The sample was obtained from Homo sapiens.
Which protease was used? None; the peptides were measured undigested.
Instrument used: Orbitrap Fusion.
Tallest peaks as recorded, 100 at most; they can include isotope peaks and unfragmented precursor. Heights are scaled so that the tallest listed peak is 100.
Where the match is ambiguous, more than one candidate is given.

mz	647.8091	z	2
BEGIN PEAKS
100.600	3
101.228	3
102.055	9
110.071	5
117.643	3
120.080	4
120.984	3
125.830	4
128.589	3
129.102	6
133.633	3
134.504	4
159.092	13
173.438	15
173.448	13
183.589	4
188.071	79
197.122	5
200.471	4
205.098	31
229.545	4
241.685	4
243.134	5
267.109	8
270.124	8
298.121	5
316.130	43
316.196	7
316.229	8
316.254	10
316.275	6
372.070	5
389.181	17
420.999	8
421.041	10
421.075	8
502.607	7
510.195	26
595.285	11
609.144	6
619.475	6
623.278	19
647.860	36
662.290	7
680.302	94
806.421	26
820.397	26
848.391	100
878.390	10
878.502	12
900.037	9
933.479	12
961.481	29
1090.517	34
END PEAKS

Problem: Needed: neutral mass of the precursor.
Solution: The neutral mass is 1293.604 Da, from (m/z − 1.00728) × 2.

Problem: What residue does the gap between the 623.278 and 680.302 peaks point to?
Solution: For a gap of 57.024, the match is glycine (G), with residue mass 57.021.

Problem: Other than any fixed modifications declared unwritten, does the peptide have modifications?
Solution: No modifications to list.

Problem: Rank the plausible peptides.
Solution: HEQDLGPALEW
Assignment confidence: 0.99

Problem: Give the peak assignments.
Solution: 205.098 y1; 267.109 b2; 510.195 b4; 623.278 b5; 680.302 b6; 389.181 b7++; 848.391 b8; 961.481 b9; 1090.517 b10; 316.130 y2-H2O; 662.290 b6-H2O; 595.285 a5; 820.397 a8; 933.479 a9; 243.134 int. LE; 102.055 imm. E; 110.071 imm. H; 159.092 imm. W

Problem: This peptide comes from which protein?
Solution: E3 ubiquitin-protein transferase RMND5B (RMND5B, Q96G75), residues 167 to 177.

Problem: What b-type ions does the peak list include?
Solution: b2, b4, b5, b6, b7, b8, b9 and b10.

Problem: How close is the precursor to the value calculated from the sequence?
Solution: The calculated m/z comes out at 647.8068, for an error of +3.6 ppm.

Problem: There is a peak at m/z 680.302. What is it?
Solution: m/z 680.302 is labelled b6, which refers to the first 6 residues (HEQDLG), charge 1+.